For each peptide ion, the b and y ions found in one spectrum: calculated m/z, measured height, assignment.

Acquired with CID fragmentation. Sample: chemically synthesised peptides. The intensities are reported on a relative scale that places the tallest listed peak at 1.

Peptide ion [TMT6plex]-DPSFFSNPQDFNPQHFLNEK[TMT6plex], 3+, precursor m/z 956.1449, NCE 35
mz[345.197]=0.340 (b1)
mz[376.276]=0.360 (y1)
mz[440.260]=0.020 (y5++)
mz[442.250]=0.040 (b2)
mz[505.318]=0.220 (y2)
mz[508.790]=0.300 (y6++)
mz[529.282]=0.060 (b3)
mz[572.819]=0.050 (y7++)
mz[619.361]=0.400 (y3)
mz[621.346]=0.730 (y8++)
mz[676.350]=0.150 (b4)
mz[678.367]=0.210 (y9++)
mz[732.445]=0.620 (y4)
mz[751.901]=0.660 (y10++)
mz[809.415]=0.100 (y11++)
mz[823.419]=0.210 (b5)
mz[873.444]=0.080 (y12++)
mz[879.514]=0.830 (y5)
mz[910.451]=0.150 (b6)
mz[921.970]=0.340 (y13++)
mz[978.992]=0.050 (y14++)
mz[994.460]=0.330 (b15++)
mz[1016.573]=0.470 (y6)
mz[1022.508]=0.200 (y15++)
mz[1024.494]=0.820 (b7)
mz[1067.995]=0.310 (b16++)
mz[1096.042]=0.110 (y16++)
mz[1121.547]=0.020 (b8)
mz[1124.537]=0.280 (b17++)
mz[1144.631]=0.070 (y7)
mz[1169.576]=0.060 (y17++)
mz[1181.558]=0.150 (b18++)
mz[1241.684]=0.630 (y8)
mz[1246.079]=0.260 (b19++)
mz[1249.605]=0.070 (b9)
mz[1261.619]=1.000 (y19++)
mz[1355.727]=0.340 (y9)
mz[1364.632]=0.500 (b10)
mz[1502.795]=0.100 (y10)
mz[1511.700]=0.160 (b11)
mz[1617.822]=0.060 (y11)
mz[1625.743]=0.460 (b12)
mz[1745.881]=0.020 (y12)
mz[1842.934]=0.030 (y13)
mz[1850.855]=0.040 (b14)

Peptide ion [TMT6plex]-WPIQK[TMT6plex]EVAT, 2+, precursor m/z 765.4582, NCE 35
mz[388.739]=0.150 (y5++)
mz[416.250]=0.430 (b1)
mz[513.302]=0.010 (b2)
mz[556.355]=0.080 (b5++)
mz[557.837]=0.030 (y8++)
mz[620.876]=0.540 (b6++)
mz[626.386]=0.040 (b3)
mz[670.411]=0.760 (b7++)
mz[705.929]=0.920 (b8++)
mz[754.445]=0.030 (b4)
mz[776.472]=0.050 (y5)
mz[904.530]=0.060 (y6)
mz[1017.614]=0.020 (y7)
mz[1114.667]=1.000 (y8)

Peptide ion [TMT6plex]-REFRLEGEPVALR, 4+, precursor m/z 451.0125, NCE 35
mz[175.119]=0.060 (y1)
mz[193.639]=0.020 (b1++)
mz[258.161]=0.020 (b2++)
mz[273.499]=0.020 (b4+++)
mz[278.184]=0.110 (y5++)
mz[288.203]=0.030 (y2)
mz[311.194]=0.010 (b5+++)
mz[354.208]=0.140 (b6+++)
mz[359.240]=0.310 (y3)
mz[373.215]=0.090 (b7+++)
mz[416.230]=1.000 (b8+++)
mz[435.738]=0.040 (y8++)
mz[458.309]=0.080 (y4)
mz[466.287]=0.010 (b5++)
mz[472.593]=0.090 (y12+++)
mz[481.603]=0.100 (b10+++)
mz[505.282]=0.100 (b11+++)
mz[530.809]=0.020 (b6++)
mz[542.977]=0.030 (b12+++)
mz[555.361]=0.320 (y5)
mz[559.319]=0.030 (b7++)
mz[623.841]=0.300 (b8++)
mz[643.864]=0.030 (y11++)
mz[672.367]=0.070 (b9++)
mz[708.386]=0.020 (y12++)
mz[721.901]=0.080 (b10++)
mz[741.425]=0.020 (y7)
mz[757.420]=0.140 (b11++)

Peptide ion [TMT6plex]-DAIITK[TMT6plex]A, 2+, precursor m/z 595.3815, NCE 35
mz[345.197]=0.530 (b1)
mz[416.234]=0.510 (b2)
mz[447.313]=0.230 (y2)
mz[529.318]=0.920 (b3)
mz[548.361]=0.620 (y3)
mz[550.858]=1.000 (b6++)
mz[642.402]=0.430 (b4)
mz[661.445]=0.810 (y4)
mz[743.450]=0.130 (b5)
mz[774.529]=0.390 (y5)
mz[845.566]=0.500 (y6)

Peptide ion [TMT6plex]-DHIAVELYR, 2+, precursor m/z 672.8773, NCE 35
mz[333.692]=0.160 (b4++)
mz[338.182]=0.050 (y2)
mz[345.197]=0.840 (b1)
mz[375.711]=0.050 (y6++)
mz[383.226]=0.050 (b5++)
mz[447.748]=0.580 (b6++)
mz[451.266]=0.490 (y3)
mz[482.256]=0.480 (b2)
mz[500.782]=0.100 (y8++)
mz[504.290]=0.310 (b7++)
mz[580.309]=0.190 (y4)
mz[585.821]=0.080 (b8++)
mz[595.340]=0.650 (b3)
mz[666.377]=0.290 (b4)
mz[679.377]=0.110 (y5)
mz[750.414]=0.770 (y6)
mz[765.446]=0.310 (b5)
mz[863.499]=0.250 (y7)
mz[894.488]=0.770 (b6)
mz[1000.557]=1.000 (y8)
mz[1007.572]=0.350 (b7)
mz[1170.636]=0.240 (b8)

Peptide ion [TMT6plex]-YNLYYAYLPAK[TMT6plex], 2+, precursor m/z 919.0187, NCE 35
mz[376.276]=0.250 (y1)
mz[393.234]=0.090 (b1)
mz[447.313]=0.050 (y2)
mz[507.276]=0.190 (b2)
mz[544.366]=1.000 (y3)
mz[620.361]=0.290 (b3)
mz[657.450]=0.340 (y4)
mz[783.424]=0.490 (b4)
mz[820.513]=0.280 (y5)
mz[891.550]=0.370 (y6)
mz[946.487]=0.310 (b5)
mz[1017.524]=0.430 (b6)
mz[1054.613]=0.360 (y7)
mz[1180.588]=0.520 (b7)
mz[1217.677]=0.220 (y8)
mz[1293.672]=0.640 (b8)
mz[1330.761]=0.040 (y9)
mz[1444.804]=0.060 (y10)
mz[1461.762]=0.030 (b10)

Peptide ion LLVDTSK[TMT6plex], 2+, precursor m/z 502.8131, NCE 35
mz[227.175]=0.610 (b2)
mz[326.244]=0.210 (b3)
mz[340.195]=0.010 (y4++)
mz[376.276]=0.590 (y1)
mz[389.729]=0.340 (y5++)
mz[441.271]=0.310 (b4)
mz[446.271]=0.090 (y6++)
mz[463.308]=0.760 (y2)
mz[542.318]=0.350 (b5)
mz[564.355]=0.510 (y3)
mz[629.350]=0.220 (b6)
mz[679.382]=1.000 (y4)
mz[778.451]=0.940 (y5)

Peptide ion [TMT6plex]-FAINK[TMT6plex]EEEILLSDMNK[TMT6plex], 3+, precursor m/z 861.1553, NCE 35
mz[376.276]=0.400 (y1)
mz[377.239]=0.120 (b1)
mz[412.213]=0.020 (y5++)
mz[448.276]=0.070 (b2)
mz[490.319]=0.110 (y2)
mz[516.834]=0.030 (b5++)
mz[525.297]=0.050 (y7++)
mz[561.360]=0.050 (b3)
mz[581.355]=0.090 (b6++)
mz[621.359]=0.310 (y3)
mz[645.877]=0.170 (b7++)
mz[646.360]=0.090 (y9++)
mz[675.403]=0.040 (b4)
mz[710.398]=0.480 (b8++)
mz[736.386]=0.160 (y4)
mz[766.940]=0.490 (b9++)
mz[775.403]=0.030 (y11++)
mz[823.418]=1.000 (y5)
mz[880.024]=0.280 (b11++)
mz[923.540]=0.160 (b12++)
mz[936.502]=0.260 (y6)
mz[954.032]=0.060 (y12++)
mz[981.053]=0.310 (b13++)
mz[1011.053]=0.110 (y13++)
mz[1032.661]=0.080 (b5)
mz[1046.574]=0.140 (b14++)
mz[1049.586]=0.130 (y7)
mz[1067.595]=0.040 (y14++)
mz[1103.114]=0.200 (y15++)
mz[1161.703]=0.020 (b6)
mz[1162.670]=0.080 (y8)
mz[1291.713]=0.110 (y9)
mz[1419.788]=0.020 (b8)
mz[1420.755]=0.070 (y10)
mz[1532.872]=0.010 (b9)
mz[1549.798]=0.020 (y11)

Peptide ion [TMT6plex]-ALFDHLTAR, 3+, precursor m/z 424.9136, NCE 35
mz[175.119]=0.080 (y1)
mz[230.648]=0.020 (y4++)
mz[246.156]=0.040 (y2)
mz[299.177]=0.600 (y5++)
mz[301.207]=0.020 (b1)
mz[347.204]=0.870 (y3)
mz[356.690]=0.090 (y6++)
mz[407.226]=1.000 (b5++)
mz[414.291]=0.120 (b2)
mz[460.288]=0.820 (y4)
mz[463.768]=0.160 (b6++)
mz[486.767]=0.020 (y8++)
mz[514.292]=0.080 (b7++)
mz[549.811]=0.040 (b8++)
mz[561.360]=0.120 (b3)
mz[597.347]=0.090 (y5)
mz[676.387]=0.780 (b4)
mz[712.374]=0.030 (y6)
mz[813.446]=0.050 (b5)